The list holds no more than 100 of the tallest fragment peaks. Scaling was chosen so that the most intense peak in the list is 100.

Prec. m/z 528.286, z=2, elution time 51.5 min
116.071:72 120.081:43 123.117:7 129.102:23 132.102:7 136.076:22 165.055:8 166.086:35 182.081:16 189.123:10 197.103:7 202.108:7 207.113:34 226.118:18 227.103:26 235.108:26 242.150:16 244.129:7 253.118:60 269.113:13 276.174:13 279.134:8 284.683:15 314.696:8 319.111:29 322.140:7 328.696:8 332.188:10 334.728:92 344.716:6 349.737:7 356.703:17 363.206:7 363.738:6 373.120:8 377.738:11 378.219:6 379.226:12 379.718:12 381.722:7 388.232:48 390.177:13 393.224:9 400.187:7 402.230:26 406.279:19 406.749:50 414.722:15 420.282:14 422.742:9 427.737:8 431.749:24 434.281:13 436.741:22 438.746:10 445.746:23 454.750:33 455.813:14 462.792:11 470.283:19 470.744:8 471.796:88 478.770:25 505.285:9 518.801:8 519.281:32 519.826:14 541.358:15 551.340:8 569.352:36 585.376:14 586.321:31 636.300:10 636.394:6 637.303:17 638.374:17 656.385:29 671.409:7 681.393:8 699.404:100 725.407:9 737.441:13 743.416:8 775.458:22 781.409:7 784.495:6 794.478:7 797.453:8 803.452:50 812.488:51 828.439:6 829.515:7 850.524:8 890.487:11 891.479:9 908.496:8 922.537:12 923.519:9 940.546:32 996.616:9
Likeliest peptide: GRQKVSFSF (confidence 0.99)
Modified residues: none
Formula: C48H74N14O13
Matched intensity: 27%
Bond coverage: 5 of 8
Protein: Histone-lysine N-methyltransferase SETD2 (SETD2, Q9BYW2)
Residues: 69-77
Taxon: Homo sapiens
Observed mass: 1054.557 Da
Order not fixed by the main ion series: G1-K4
Annotated peaks: {"120.08": "imm(F)", "166.09": "y1", "197.10": "b2-NH3", "235.11": "y2-H2O", "253.12": "y2", "276.17": "b5-H2O++", "322.14": "SFS internal", "328.70": "b6++", "393.22": "b7-H2O++", "400.19": "y3", "402.23": "b7++", "436.74": "b8-H2O++", "445.75": "b8++", "470.28": "b4", "519.28": "p-H2O++", "541.36": "a5", "551.34": "b5-H2O", "569.35": "b5", "638.37": "b6-H2O", "656.39": "b6", "775.46": "a7", "803.45": "b7", "890.49": "b8"}

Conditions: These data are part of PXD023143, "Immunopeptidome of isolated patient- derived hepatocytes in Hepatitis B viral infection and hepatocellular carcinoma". The sample derives from Homo sapiens. Sample conditions: extract: HLA-I bound peptides (immunoprecipitation). The peptides under study were measured in the absence of a protease digestion step. MS2 spectra: HCD, acquired on Orbitrap Fusion Lumos.